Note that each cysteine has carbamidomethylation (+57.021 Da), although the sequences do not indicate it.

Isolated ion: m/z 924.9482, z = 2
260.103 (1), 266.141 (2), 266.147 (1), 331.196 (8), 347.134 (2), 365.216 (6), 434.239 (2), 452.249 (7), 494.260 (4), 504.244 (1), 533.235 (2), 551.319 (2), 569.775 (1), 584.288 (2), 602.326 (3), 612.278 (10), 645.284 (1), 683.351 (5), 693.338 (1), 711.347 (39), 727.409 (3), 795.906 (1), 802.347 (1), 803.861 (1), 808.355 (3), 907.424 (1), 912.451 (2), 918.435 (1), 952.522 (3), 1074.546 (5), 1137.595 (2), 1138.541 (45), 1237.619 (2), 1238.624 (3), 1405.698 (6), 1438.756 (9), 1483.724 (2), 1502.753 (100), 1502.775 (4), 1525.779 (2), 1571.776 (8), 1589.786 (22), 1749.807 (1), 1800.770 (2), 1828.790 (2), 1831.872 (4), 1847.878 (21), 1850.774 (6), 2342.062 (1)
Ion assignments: 331.196 y3+, 494.260 y4+, 912.451 y8+, 1138.541 y10+, 569.775 y10++, 1237.619 y11+, 1405.698 y13+, 1502.753 y14+, 1589.786 y15+, 1749.807 y16+, 260.103 b2+, 347.134 b3+, 612.278 b6+, 711.347 b7+, 1074.546 y10-CH4SO+, 1438.756 y14-CH4SO+, 1525.779 y15-CH4SO+, 1571.776 y15-H2O+, 693.338 b7-H2O+, 584.288 a6+, 683.351 a7+, 266.147 PPA internal, 365.216 PPAV internal, 645.284 PEGM(ox)TL internal, 1238.624 y11+ isotope
Proposed sequence: VCSPPAVPEGM(ox)TLYPSK, confident
Modified residues: oxidation on M11
Precursor error: +1.1 ppm
Cleavages seen: 9 of 16
Observed mass: 1847.882 Da
Order taken from the database: P5-A6, P8-E9, G10-L13, P15-K17

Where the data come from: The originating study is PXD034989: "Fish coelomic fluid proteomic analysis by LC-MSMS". Peptides were generated by digestion with trypsin. Instrument | timsTOF Pro.